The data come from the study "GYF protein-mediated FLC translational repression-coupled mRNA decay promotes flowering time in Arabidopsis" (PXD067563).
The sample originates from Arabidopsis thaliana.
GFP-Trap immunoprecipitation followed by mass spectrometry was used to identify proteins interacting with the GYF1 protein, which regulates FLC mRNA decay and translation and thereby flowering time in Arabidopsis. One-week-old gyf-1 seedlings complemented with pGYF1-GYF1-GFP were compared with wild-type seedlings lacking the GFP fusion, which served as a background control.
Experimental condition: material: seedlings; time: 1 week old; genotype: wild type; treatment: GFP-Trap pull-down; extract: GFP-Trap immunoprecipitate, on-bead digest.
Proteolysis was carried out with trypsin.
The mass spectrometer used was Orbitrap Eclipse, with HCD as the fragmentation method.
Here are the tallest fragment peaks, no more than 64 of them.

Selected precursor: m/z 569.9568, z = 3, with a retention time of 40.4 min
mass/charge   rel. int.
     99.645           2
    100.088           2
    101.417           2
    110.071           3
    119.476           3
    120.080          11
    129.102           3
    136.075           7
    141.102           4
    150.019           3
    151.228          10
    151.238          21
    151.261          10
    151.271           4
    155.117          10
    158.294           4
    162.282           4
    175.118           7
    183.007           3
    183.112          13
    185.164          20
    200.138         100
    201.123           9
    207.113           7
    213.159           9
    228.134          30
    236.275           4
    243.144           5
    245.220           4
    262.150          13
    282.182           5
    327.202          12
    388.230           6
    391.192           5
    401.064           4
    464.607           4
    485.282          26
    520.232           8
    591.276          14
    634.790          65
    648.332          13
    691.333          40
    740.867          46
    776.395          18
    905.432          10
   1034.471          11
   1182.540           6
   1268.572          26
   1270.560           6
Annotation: y1 175.118 | y2 262.150 | y3 391.192 | y4 520.232 | y5 648.332 | y6 776.395 | y7 905.432 | y8 1034.471 | y9^2 591.276 | y10 1268.572 | y10^2 634.790 | y11^2 691.333 | y12^2 740.867 | b2 228.134 | b3 327.202 | a2 200.138 | internal IS-H2O 183.112 | internal IV-CO 185.164 | internal IS 201.123 | internal IV 213.159 | Imm-F 120.080
Potential peptides:
1) NIVISFEEQKEESR: 0.99
Chemical formula: C73H118N20O27; Cleavages seen: 12 of 13; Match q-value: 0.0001; Source protein: Small ribosomal subunit protein uS15c (rps15, P56805); Position in protein: 4-17; Neutral mass: 1706.849 Da